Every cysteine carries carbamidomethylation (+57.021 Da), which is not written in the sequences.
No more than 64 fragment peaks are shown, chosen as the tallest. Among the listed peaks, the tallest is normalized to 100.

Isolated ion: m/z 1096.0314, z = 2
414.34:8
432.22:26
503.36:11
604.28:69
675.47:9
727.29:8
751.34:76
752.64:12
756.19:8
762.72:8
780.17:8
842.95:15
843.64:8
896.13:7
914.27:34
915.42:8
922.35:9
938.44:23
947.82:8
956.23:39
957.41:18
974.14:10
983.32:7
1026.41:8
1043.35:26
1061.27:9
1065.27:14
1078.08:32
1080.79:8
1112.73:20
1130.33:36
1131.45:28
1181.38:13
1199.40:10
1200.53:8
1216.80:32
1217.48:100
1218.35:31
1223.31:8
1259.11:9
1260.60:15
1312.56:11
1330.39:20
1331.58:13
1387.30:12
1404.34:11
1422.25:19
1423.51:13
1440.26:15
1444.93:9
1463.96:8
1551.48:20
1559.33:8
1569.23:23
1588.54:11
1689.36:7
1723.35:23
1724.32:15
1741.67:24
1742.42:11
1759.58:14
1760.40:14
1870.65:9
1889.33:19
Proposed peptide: TVTVW[Dioxidation]ELISSEYFTAEQR
Conf.: 0.85
Alternatives: nothing close
PTMs: dioxidation on W5
Matched intensity: 50%
Bonds covered: 9 of 17
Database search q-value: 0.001
From protein: Plectin (PLEC, Q15149)
Taxon: Homo sapiens
Neutral mass: 2190.048 Da
Stretches of unproven order: T1-L7, E16-R18
Assignments:
y3-H2O: 414.34
y3: 432.22
y4: 503.36
y5: 604.28
y6: 751.34
b7-H2O: 843.64
y7: 914.27
y7 M+1: 915.42
y8-NH3: 1026.41
y8: 1043.35
b9: 1061.27
y9: 1130.33
y9 M+1: 1131.45
y10-H2O: 1199.40
y10: 1217.48
y10 M+1: 1218.35
y11-H2O: 1312.56
y11: 1330.39
y11 M+1: 1331.58
b15-H2O: 1741.67
b15: 1759.58
b15 M+1: 1760.40

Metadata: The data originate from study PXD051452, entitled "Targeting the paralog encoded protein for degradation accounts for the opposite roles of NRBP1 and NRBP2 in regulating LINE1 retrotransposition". organism=Homo sapiens. Sample conditions: strain: MCF-7; material: cells; extract: immunoprecipitate, in-gel trypsin digest. Peptides were produced with trypsin as the protease. Fragment tolerance: 0.5 m/z.